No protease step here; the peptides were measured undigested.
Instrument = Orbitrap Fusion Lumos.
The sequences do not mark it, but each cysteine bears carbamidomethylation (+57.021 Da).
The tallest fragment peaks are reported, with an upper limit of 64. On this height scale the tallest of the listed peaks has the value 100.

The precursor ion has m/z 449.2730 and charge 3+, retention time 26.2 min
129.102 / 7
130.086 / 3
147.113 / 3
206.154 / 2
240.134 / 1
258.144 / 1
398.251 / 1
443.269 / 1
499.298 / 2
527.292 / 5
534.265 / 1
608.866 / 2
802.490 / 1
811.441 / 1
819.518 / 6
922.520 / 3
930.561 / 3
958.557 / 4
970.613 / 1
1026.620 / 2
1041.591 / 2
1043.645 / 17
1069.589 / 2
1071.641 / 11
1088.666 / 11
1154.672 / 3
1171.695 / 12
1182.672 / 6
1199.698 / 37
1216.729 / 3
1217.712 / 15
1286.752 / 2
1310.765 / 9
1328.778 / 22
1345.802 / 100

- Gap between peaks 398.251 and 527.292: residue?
  That is a gap of 129.041, so it matches glutamate (E) (residue mass 129.043).

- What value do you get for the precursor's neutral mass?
  Take the m/z, subtract 1.00728, multiply what remains by 3, and you get 1344.797 Da.

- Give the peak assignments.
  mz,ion
147.113,y1
819.518,y6
398.251,b3
527.292,b4
958.557,b7
1071.641,b8
1199.698,b9
129.102,y1-H2O
130.086,y1-NH3
258.144,y2-NH3
802.490,y6-NH3
1171.695,y9-H2O
1182.672,b9-NH3
499.298,a4
930.561,a7
1043.645,a8
443.269,precursor-H2O^3
1345.802,precursor

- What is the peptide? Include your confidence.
  RLQEKRFIQK 99%

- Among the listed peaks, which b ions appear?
  b3, b4, b7, b8 and b9.

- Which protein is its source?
  Abnormal spindle-like microcephaly-associated protein (ASPM, Q8IZT6), residues 3154 to 3163.